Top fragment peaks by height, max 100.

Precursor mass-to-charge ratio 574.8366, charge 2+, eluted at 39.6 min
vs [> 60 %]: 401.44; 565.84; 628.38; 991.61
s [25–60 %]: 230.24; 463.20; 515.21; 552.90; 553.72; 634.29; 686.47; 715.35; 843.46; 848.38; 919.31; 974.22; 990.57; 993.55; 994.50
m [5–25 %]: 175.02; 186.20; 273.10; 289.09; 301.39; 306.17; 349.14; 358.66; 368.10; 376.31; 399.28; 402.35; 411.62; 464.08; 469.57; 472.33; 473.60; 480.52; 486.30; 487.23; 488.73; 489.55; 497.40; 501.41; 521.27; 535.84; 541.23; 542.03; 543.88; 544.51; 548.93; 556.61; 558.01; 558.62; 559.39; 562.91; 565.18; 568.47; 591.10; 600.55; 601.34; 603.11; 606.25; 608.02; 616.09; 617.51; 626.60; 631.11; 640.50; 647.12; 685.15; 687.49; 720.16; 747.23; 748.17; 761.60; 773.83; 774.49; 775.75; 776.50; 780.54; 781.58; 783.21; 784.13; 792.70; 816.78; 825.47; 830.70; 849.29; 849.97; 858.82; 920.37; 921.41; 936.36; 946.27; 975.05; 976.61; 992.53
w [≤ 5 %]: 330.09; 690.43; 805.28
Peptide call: (tmt)-ATLLSQMR
ID confidence: confident, 99%
Mods: a TMT 6/10/11-plex tag on the N-terminus
Molecular formula: C46[13C]4H90N13[15N]O14S
Calculated monoisotopic mass: 1147.6586 Da
Precursor mass error: +0.0 ppm
Share of listed intensity explained: 30%
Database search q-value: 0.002
Source protein: Pericentrin (Pcnt, P48725)
Protein positions: 1207-1214
Neutral mass: 1147.659 Da
Order not fixed by the main ion series: none
Peaks accounted for: {"175.02": "y(1)", "273.10": "a(1)", "289.09": "y(2)-17", "306.17": "y(2)", "487.23": "a(3)", "515.21": "b(3)", "521.27": "y(4)", "565.84": "precursor-18^2", "628.38": "b(4)", "634.29": "y(5)", "715.35": "b(5)", "747.23": "y(6)", "748.17": "y(6) M+1", "825.47": "b(6)-18", "843.46": "b(6)", "848.38": "y(7)", "849.29": "y(7) M+1"}

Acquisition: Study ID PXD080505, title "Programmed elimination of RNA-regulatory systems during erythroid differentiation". The study covers Homo sapiens and Mus musculus. Recorded for this sample: material: sorted blood reticulocytes; method: TMT multiplexed, SPS-MS3 with FAIMS; fraction: BPRP fraction 03. Digestion of the proteins employed trypsin. Fragmentation was carried out by CID. Fragment masses are of low resolution, good to about 0.5 m/z.